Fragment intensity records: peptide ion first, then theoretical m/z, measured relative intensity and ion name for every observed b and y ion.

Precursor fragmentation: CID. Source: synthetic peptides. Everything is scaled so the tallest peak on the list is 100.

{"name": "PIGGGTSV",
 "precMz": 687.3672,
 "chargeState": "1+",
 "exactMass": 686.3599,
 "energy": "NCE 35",
 "data": [[205.118, 2, "y2"], [211.144, 3, "b2"], [268.166, 12, "b3"], [306.166, 5, "y3"], [325.187, 20, "b4"], [363.187, 2, "y4"], [382.208, 19, "b5"], [420.209, 10, "y5"], [477.230, 100, "y6"], [483.256, 53, "b6"], [570.288, 56, "b7"], [590.314, 20, "y7"]]}

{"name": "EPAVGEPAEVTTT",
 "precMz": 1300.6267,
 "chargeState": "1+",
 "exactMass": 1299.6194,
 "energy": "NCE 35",
 "data": [[397.208, 17, "b4"], [454.230, 5, "b5"], [550.272, 2, "y5"], [583.272, 18, "b6"], [718.362, 100, "y7"], [751.362, 7, "b8"], [847.404, 5, "y8"], [880.405, 23, "b9"], [904.426, 18, "y9"], [979.473, 74, "b10"], [1003.494, 13, "y10"], [1074.531, 13, "y11"], [1080.521, 23, "b11"], [1171.584, 2, "y12"], [1181.568, 45, "b12"]]}

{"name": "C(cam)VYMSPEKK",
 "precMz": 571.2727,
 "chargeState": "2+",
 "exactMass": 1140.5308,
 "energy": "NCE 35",
 "data": [[260.106, 23, "b2"], [275.208, 17, "y2"], [423.170, 21, "b3"], [441.723, 9, "y7++"], [491.257, 3, "y8++"], [498.220, 2, "b8++"], [501.303, 14, "y4"], [554.210, 15, "b4"], [588.335, 20, "y5"], [641.242, 9, "b5"], [719.376, 31, "y6"], [867.338, 17, "b7"], [882.439, 100, "y7"], [981.507, 2, "y8"], [995.432, 5, "b8"]]}

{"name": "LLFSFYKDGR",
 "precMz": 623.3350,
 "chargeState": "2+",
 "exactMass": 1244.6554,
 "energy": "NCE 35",
 "data": [[227.175, 20, "b2"], [232.140, 84, "y2"], [319.666, 1, "y5++"], [347.167, 12, "y3"], [374.244, 7, "b3"], [393.201, 9, "y6++"], [436.717, 23, "y7++"], [450.255, 2, "b7++"], [461.276, 7, "b4"], [475.262, 16, "y4"], [510.251, 100, "y8++"], [566.793, 19, "y9++"], [608.344, 7, "b5"], [638.326, 37, "y5"], [771.408, 4, "b6"], [785.394, 28, "y6"], [872.426, 40, "y7"], [899.503, 3, "b7"], [1014.529, 89, "b8"], [1019.495, 41, "y8"], [1071.551, 3, "b9"], [1132.579, 1, "y9"]]}

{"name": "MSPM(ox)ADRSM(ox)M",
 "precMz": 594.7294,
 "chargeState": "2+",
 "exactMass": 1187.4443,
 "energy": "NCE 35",
 "data": [[384.126, 1, "y3"], [485.693, 100, "y8++"], [520.204, 8, "b9++"], [529.209, 3, "y9++"], [534.205, 2, "b5"], [540.227, 2, "y4"], [655.254, 2, "y5"], [726.291, 2, "y6"], [805.333, 2, "b7"], [970.379, 3, "y8"]]}

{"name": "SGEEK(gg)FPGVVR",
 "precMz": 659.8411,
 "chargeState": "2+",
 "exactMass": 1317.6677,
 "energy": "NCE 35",
 "data": [[274.187, 10, "y2"], [373.256, 3, "y3"], [403.146, 4, "b4"], [430.277, 8, "y4"], [458.772, 3, "y7++"], [523.251, 7, "b9++"], [527.330, 100, "y5"], [587.814, 6, "y9++"], [616.325, 3, "y10++"], [645.284, 27, "b5"], [674.398, 61, "y6"], [792.352, 48, "b6"], [889.405, 3, "b7"], [916.536, 18, "y7"], [946.427, 1, "b8"], [1045.579, 13, "y8"], [1144.563, 9, "b10"]]}

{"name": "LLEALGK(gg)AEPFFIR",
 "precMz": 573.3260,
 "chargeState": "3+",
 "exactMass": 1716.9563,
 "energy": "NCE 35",
 "data": [[175.119, 2, "y1"], [227.175, 17, "b2"], [288.203, 4, "y2"], [340.200, 60, "y5++"], [356.218, 6, "b3"], [404.721, 2, "y6++"], [420.253, 1, "b7++"], [427.255, 12, "b4"], [435.271, 10, "y3"], [440.240, 2, "y7++"], [455.771, 3, "b8++"], [520.293, 29, "b9++"], [540.339, 25, "b5"], [561.309, 8, "y8++"], [582.340, 8, "y4"], [589.819, 31, "y9++"], [597.361, 4, "b6"], [642.353, 1, "b11++"], [646.362, 13, "y10++"], [679.393, 78, "y5"], [681.880, 24, "y11++"], [746.401, 100, "y12++"], [772.430, 1, "b13++"], [802.943, 8, "y13++"], [808.435, 8, "y6"], [839.499, 4, "b7"], [879.472, 7, "y7"], [910.536, 6, "b8"], [1039.578, 14, "b9"]]}

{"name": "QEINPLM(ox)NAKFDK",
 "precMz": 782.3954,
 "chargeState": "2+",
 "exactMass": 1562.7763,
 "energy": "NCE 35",
 "data": [[258.108, 10, "b2"], [262.140, 7, "y2"], [371.193, 15, "b3"], [409.208, 32, "y3"], [485.235, 15, "b4"], [537.303, 20, "y4"], [540.281, 41, "y9++"], [582.288, 5, "b5"], [597.303, 27, "y10++"], [608.340, 15, "y5"], [651.829, 7, "b11++"], [653.845, 73, "y11++"], [695.372, 10, "b6"], [709.343, 44, "b12++"], [718.366, 24, "y12++"], [722.383, 27, "y6"], [842.408, 7, "b7"], [869.419, 17, "y7"], [956.451, 5, "b8"], [982.503, 7, "y8"], [1027.488, 7, "b9"], [1079.555, 100, "y9"], [1155.583, 10, "b10"], [1193.598, 37, "y10"], [1302.651, 5, "b11"], [1306.682, 12, "y11"], [1417.678, 10, "b12"], [1435.725, 2, "y12"]]}

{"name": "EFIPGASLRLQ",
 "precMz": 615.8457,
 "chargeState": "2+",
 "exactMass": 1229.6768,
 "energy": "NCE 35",
 "data": [[260.160, 3, "y2"], [277.118, 25, "b2"], [344.211, 6, "y6++"], [372.722, 1, "y7++"], [390.202, 20, "b3"], [416.262, 4, "y3"], [421.248, 91, "y8++"], [477.790, 11, "y9++"], [529.346, 4, "y4"], [542.811, 2, "b10++"], [551.324, 1, "y10++"], [687.415, 2, "y6"], [702.346, 1, "b7"], [744.436, 3, "y7"], [841.489, 100, "y8"], [954.573, 2, "y9"], [971.531, 2, "b9"], [1084.615, 2, "b10"]]}

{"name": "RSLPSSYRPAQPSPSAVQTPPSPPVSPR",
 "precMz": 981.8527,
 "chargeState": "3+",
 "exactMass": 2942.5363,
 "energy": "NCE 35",
 "data": [[326.692, 5, "y6++"], [357.224, 3, "b3"], [359.204, 2, "y3"], [467.261, 11, "y9++"], [474.257, 9, "b8++"], [522.783, 1, "b9++"], [541.309, 2, "b5"], [555.325, 2, "y5"], [558.301, 3, "b10++"], [622.331, 12, "b11++"], [628.341, 3, "b6"], [652.378, 25, "y6"], [670.857, 2, "b12++"], [710.383, 1, "y14++"], [714.373, 6, "b13++"], [739.410, 5, "y7"], [758.910, 3, "y15++"], [762.900, 5, "b14++"], [791.405, 6, "b7"], [802.426, 2, "y16++"], [806.416, 4, "b15++"], [836.462, 18, "y8"], [841.934, 14, "b16++"], [850.952, 3, "y17++"], [891.468, 14, "b17++"], [914.981, 5, "y18++"], [933.515, 100, "y9"], [947.506, 22, "b8"], [950.500, 5, "y19++"], [955.498, 28, "b18++"], [1006.021, 22, "b19++"], [1034.563, 23, "y10"], [1054.548, 2, "b20++"], [1077.077, 4, "y21++"], [1103.074, 3, "b21++"], [1115.596, 5, "b10"], [1146.590, 41, "b22++"], [1158.608, 5, "y22++"], [1162.621, 12, "y11"], [1195.117, 2, "b23++"], [1202.124, 4, "y23++"], [1243.654, 3, "b11"], [1245.640, 2, "y24++"], [1261.690, 9, "y12"], [1293.177, 18, "b25++"], [1294.167, 41, "y25++"], [1332.727, 7, "y13"], [1336.693, 20, "b26++"], [1350.709, 22, "y26++"], [1385.220, 15, "b27++"], [1394.225, 54, "y27++"], [1419.759, 3, "y14"], [1427.739, 3, "b13"], [1516.812, 14, "y15"], [1603.844, 2, "y16"], [1700.897, 8, "y17"], [1997.045, 5, "y20"]]}